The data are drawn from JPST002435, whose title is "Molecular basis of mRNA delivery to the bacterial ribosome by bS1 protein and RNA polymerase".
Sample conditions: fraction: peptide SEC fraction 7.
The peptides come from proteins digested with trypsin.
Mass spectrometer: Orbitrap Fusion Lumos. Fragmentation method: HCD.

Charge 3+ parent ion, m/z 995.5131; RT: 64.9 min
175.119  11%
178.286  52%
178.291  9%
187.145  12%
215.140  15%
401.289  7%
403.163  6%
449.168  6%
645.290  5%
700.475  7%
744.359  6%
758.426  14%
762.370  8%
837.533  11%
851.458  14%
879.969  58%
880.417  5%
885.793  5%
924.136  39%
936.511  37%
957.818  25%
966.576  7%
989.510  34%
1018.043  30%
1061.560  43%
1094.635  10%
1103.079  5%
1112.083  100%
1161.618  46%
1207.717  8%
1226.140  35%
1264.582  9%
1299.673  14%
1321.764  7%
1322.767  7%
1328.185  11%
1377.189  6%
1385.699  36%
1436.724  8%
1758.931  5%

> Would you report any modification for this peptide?
Yes, it is modified: deamidation on N3.

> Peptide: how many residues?
Residues: 27.

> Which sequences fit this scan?
LTN(+0.98)GFEVTSYIGGEGHNLQEHSVILIR
Conf.: 0.98
Other contenders: none close

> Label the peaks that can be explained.
y1 175.119; y3 401.289; y6 700.475; y7 837.533; y8 966.576; y9 1094.635; y10 1207.717; y11 1321.764; y13^2 758.426; y15^2 851.458; y16 1758.931; y16^2 879.969; y17^2 936.511; y18^2 1018.043; y19^2 1061.560; y20^2 1112.083; y21^2 1161.618; y22^2 1226.140; y23^2 1299.673; y24^2 1328.185; y24^3 885.793; y25^2 1385.699; y25^3 924.136; y26^3 957.818; b2 215.140; b7 762.370; y20-H2O^2 1103.079; y25-NH3^2 1377.189; b6-H2O 645.290; b7-H2O 744.359; a2 187.145; p-H2O^3 989.510; int(N(+0.98)GFE) 449.168; y11 13C 1322.767